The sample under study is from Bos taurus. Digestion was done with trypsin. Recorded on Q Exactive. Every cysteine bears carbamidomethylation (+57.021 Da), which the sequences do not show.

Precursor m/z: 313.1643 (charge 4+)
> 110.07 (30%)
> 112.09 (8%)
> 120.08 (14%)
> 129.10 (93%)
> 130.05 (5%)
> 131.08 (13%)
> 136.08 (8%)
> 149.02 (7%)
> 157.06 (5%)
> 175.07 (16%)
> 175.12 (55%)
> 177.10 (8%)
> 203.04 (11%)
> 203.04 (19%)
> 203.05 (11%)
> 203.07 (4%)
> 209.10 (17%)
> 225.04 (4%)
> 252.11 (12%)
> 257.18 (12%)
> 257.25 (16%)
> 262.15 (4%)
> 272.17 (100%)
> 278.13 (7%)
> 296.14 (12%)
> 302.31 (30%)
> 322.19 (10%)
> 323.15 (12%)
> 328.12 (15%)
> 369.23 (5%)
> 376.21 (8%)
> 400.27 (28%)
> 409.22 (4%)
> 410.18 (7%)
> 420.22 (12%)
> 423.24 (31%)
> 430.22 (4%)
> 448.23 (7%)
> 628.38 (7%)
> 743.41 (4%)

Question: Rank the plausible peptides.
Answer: SAHNPDDIKPR - high, 99%

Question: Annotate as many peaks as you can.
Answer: immonium H (110.07); immonium R-NH3 (112.09); a2 (131.08); y1 (175.12); internal-AH (209.10); internal-HN (252.11); y4^2+ (257.18); y2 (272.17); b3-H2O (278.13); b3 (296.14); internal-AHN (323.15); internal-PDD (328.12); y3 (400.27); b4 (410.18); y5 (628.38); y6 (743.41)